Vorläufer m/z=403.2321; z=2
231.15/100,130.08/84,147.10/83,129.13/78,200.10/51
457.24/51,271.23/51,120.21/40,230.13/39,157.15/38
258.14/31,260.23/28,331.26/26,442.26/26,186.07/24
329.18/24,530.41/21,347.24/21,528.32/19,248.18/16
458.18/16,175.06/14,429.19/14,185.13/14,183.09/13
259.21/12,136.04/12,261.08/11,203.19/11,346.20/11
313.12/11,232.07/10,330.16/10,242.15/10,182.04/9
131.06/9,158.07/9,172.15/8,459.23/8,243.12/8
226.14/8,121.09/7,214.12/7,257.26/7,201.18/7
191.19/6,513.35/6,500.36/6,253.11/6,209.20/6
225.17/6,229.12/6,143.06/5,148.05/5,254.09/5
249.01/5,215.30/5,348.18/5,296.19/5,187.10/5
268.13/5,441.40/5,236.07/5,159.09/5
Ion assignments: y(1) at 147.10 | y(1)-H2O at 129.13 | b(4)-H2O at 457.24 | imm(F) at 120.21 | y(4)^2 at 230.13 | b(2)-H2O at 258.14 | y(2) at 260.23 | y(3) at 331.26 | y(4)-NH3 at 442.26 | b(3)-H2O at 329.18 | y(5) at 530.41 | b(3) at 347.24 | b(5)-H2O at 528.32 | a(2) at 248.18 | y(5)-NH3 at 513.35
Proposed sequence: QFAQALK
Match confidence: confident, 99%
Next best: none
Elemental formula: C37H60N10O10
Calculated mass: 804.4494 Da
Intensity explained: 42%
Backbone bonds with an ion: 5 of 6
Source protein: 6-phosphofructo-2-kinase/fructose-2,6-bisphosphatase 2 (Pfkfb2, Q9JJH5)
Location: 283-289
Protein's organism: Rattus norvegicus
Measured neutral mass: 804.450 Da
Residues whose order the peaks leave open: Q1-F2

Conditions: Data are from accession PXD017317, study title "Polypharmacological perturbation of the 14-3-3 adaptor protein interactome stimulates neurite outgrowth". Species sampled: Rattus norvegicus. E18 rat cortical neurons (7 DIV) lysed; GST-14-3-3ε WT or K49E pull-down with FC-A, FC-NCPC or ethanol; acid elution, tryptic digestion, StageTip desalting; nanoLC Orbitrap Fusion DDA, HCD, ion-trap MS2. Sample details: material: cortical neuron lysate; time: 7 days in vitro; extract: GST-14-3-3 epsilon pull-down. Enzyme: trypsin. The peptides were measured on Orbitrap Fusion. The fragment scans are low resolution (about ±0.5 m/z).